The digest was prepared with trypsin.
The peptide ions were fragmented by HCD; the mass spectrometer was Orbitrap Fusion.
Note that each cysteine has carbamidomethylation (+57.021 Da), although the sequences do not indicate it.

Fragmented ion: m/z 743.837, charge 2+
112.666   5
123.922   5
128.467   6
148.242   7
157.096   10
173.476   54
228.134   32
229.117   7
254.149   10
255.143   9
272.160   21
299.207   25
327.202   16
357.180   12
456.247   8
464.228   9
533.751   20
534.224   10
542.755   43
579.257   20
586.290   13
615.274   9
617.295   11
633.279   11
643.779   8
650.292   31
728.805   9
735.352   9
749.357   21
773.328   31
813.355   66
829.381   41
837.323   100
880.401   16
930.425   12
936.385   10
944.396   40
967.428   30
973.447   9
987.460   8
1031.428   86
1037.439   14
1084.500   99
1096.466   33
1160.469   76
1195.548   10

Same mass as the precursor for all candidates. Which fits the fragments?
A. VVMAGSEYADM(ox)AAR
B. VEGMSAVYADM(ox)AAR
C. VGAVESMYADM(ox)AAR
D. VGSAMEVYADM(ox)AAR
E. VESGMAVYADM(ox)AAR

Candidate C: VGAVESMYADM(ox)AAR.

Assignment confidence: 99%
What each peak is: 157.10 b2+ | 228.13 b3+ | 299.21 a4+ | 327.20 b4+ | 456.25 b5+ | 464.23 y4+ | 579.26 y5+ | 586.29 y6-CH4SO+ | 650.29 y6+ | 749.36 y7-CH4SO+ | 813.36 y7+ | 880.40 y8-CH4SO+ | 944.40 y8+ | 967.43 y9-CH4SO+ | 1031.43 y9+ | 1096.47 y10-CH4SO+ | 1160.47 y10+ | 1195.55 y11-CH4SO+